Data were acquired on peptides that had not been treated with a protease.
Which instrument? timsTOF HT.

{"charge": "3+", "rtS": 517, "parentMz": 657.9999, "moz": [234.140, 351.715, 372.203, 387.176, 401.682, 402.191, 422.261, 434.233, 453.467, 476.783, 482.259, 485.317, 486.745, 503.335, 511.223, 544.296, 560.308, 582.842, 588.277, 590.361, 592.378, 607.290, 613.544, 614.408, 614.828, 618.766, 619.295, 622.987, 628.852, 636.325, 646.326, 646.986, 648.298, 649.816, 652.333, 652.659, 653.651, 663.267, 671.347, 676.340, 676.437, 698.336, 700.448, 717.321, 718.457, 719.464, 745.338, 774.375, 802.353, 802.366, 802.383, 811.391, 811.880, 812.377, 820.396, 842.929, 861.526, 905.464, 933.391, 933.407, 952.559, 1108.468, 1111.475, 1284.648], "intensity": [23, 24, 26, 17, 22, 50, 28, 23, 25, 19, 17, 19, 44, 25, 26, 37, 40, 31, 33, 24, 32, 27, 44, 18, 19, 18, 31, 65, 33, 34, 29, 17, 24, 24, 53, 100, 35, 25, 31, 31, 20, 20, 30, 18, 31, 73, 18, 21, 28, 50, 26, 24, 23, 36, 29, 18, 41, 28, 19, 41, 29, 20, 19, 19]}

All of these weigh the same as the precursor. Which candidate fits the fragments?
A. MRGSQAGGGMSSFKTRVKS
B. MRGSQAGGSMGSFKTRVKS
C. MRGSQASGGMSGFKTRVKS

Best fit: A
The matched b and y ions number 12 for A, 9 for B and 5 for C.

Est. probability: 99%
Ion assignments:
b9^2 401.68
y8^2 476.78
int. KTRV 485.32
y5 590.36
b13-H2O^2 618.77
parent-NH3^3 652.33
y13^2 671.35
y6-H2O 700.45
y6 718.46
b8 745.34
b9 802.37
b16-H2O^2 811.39
b16-NH3^2 811.88
b16-NH3^2 iso1 812.38
b16^2 820.40
y17^2 842.93
b10 933.41
y8 952.56
y12 1284.65